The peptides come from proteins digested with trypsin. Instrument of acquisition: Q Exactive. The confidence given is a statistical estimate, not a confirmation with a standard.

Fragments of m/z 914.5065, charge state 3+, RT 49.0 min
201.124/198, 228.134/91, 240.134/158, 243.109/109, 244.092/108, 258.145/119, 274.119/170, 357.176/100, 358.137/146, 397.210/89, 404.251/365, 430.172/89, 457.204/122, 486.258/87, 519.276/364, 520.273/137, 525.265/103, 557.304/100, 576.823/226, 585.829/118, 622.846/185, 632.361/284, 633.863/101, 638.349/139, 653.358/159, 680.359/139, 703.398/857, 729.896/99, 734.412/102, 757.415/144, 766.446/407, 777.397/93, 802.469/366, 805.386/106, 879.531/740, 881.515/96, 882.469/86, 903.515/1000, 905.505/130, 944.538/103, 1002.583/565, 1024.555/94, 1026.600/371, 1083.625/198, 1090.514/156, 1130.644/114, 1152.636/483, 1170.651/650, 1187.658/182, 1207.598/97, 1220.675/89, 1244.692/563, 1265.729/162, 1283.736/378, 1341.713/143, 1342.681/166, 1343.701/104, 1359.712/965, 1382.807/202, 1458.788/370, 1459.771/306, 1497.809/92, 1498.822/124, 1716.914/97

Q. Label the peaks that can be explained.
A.
  404.251 y3
  519.276 y4
  632.361 y5
  703.398 y6
  802.469 y7
  903.515 y8
  1002.583 y9
  1130.644 y10
  1187.658 y11
  1244.692 y12
  622.846 y12^2
  1359.712 y13
  680.359 y13^2
  1458.788 y14
  729.896 y14^2
  653.358 b6
  766.446 b7
  879.531 b8
  1026.600 b9
  1083.625 b10
  1170.651 b11
  585.829 b11^2
  1283.736 b12
  1382.807 b13
  258.145 y2-H2O
  1341.713 y13-H2O
  1342.681 y13-NH3
  1152.636 b11-H2O
  576.823 b11-H2O^2
  1265.729 b12-H2O
  633.863 b12-NH3^2
  201.124 int(SL)
  228.134 int(QV)
  243.109 int(GGQ)
  244.092 int(NE)
  357.176 int(NEL)
  358.137 int(DGGQ)
  486.258 int(LDKE)
  525.265 int(PLANE)
  638.349 int(PLANEL)

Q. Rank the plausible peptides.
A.
- KPLANELLFGSLVDGGQVTVALDKEK (confidence 99%)

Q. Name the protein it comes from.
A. ATP-dependent Clp protease ATP-binding subunit ClpA (clpA, A0A2T9QAZ8), residues 714 to 739 (not unique: other genes encoding it, 2).

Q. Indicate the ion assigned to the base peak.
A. Ion: y8. m/z: 903.515. Corresponds to the last 8 residues (TVALDKEK), charge 1+.